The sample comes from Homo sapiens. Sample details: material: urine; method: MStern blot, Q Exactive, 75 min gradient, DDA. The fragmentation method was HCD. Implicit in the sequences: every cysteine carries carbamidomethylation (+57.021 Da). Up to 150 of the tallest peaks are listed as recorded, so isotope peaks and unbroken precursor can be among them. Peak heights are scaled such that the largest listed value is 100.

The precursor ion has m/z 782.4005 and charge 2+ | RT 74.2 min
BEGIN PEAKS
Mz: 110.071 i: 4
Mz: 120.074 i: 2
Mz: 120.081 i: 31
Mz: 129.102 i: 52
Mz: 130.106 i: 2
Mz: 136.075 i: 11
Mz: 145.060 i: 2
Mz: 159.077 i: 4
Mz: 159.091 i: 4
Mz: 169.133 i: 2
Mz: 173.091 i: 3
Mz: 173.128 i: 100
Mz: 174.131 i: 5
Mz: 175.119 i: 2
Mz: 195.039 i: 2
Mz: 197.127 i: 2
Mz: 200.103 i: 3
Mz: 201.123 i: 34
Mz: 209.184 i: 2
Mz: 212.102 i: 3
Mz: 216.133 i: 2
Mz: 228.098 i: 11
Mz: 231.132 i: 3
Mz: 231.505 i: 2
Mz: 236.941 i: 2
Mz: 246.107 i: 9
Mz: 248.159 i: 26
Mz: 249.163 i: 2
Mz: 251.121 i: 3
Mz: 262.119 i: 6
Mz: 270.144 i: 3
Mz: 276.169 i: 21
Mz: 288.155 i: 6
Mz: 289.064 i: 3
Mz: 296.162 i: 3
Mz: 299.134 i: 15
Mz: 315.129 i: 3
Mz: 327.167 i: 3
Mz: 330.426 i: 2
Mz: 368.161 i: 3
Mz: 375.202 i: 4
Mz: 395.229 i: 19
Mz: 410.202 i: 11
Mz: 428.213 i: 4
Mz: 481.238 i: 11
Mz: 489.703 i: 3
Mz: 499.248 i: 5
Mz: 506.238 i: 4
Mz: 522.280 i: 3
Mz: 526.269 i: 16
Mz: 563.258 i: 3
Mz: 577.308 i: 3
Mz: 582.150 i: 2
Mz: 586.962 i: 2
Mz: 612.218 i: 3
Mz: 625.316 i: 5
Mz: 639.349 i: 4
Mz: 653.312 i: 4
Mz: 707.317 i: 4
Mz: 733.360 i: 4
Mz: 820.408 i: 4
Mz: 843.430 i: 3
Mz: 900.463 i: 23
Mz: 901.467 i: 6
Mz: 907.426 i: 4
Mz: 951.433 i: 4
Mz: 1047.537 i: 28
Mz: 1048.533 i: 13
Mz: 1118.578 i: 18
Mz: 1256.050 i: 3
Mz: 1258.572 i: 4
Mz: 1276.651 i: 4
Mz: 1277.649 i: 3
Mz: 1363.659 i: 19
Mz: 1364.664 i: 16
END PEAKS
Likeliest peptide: SLSGTAFGGFLMFKT
How sure: 99%
Close rivals: none found
Elemental formula: C73H110N16O20S | Monoisotopic mass: 1562.7803 Da | Precursor error: +3.9 ppm | Matched intensity: 69% | Bond coverage: 10 of 14 | From protein: Multimerin-2 (MMRN2, Q9H8L6) | Position in protein: 935-949 | Organism: Homo sapiens | Measured neutral mass: 1562.786 Da
Peak identities: y2 +KT = 248.159, y3 +F = 395.229, y4 +M = 526.269, y5 +L = 639.349, y7 +GF = 843.430, y8 +G = 900.463, y9 +F = 1047.537, y10 +A = 1118.578, y12 +GT = 1276.651, y13 +S = 1363.659, b2 +SL = 201.123, b3 +S = 288.155, y2-NH3 = 231.132, b3-H2O = 270.144, b4-H2O = 327.167, b5-H2O = 428.213, b6-H2O = 499.248, b10-H2O = 907.426, a2 = 173.128, internal-SG = 145.060, internal-GT = 159.077, internal-TA = 173.091, internal-SGT-H2O = 228.098, internal-SGT = 246.107, internal-FGG = 262.119, internal-FK = 276.169, internal-GGFL = 375.202, imm(F) = 120.081, a2 iso1 = 174.131, y2 iso1 = 249.163, y8 iso1 = 901.467, y9 iso1 = 1048.533, y12 iso1 = 1277.649, y13 iso1 = 1364.664